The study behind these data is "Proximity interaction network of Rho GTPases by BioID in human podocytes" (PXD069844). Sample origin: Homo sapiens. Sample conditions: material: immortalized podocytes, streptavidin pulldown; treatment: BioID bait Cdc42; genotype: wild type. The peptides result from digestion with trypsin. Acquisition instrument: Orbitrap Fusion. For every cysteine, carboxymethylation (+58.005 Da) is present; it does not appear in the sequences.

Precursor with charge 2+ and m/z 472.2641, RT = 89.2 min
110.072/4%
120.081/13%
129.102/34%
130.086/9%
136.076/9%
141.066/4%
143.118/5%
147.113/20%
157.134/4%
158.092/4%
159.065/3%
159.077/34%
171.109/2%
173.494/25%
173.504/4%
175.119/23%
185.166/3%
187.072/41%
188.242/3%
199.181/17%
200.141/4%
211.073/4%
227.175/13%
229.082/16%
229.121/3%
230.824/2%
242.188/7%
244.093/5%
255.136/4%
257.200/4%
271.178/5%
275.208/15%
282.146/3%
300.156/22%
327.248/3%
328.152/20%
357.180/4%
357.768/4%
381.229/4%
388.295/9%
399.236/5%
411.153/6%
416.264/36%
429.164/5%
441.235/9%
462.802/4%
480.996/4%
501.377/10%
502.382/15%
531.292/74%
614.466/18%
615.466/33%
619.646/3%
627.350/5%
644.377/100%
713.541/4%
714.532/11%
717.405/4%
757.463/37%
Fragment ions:
y(1) +R	175.119
y(3) +QI	416.264
y(4) +D	531.292
y(5) +L	644.377
y(6) +L	757.463
b(2) +DA	187.072
b(3) +L	300.156
y(1)-NH3	158.092
y(2)-NH3	271.178
y(3)-NH3	399.236
y(5)-NH3	627.350
b(3)-H2O	282.146
a(2)	159.077
int. LL-CO	199.181
int. LL	227.175
int. LD	229.121
int. DQ	244.093
int. LDQ	357.180
Sequence: DALLDQIR [very strong, 99%]
Mods: none
Formula: C40H70N12O14
Theoretical neutral mass: 942.5134 Da
Bond coverage: 5 of 7
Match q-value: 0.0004
Source protein: Actin nucleation-promoting factor WASL (WASL, O00401)
Protein's organism: Homo sapiens
Precursor neutral mass: 942.514 Da
Residues the ladder does not order: D1-A2, Q6-I7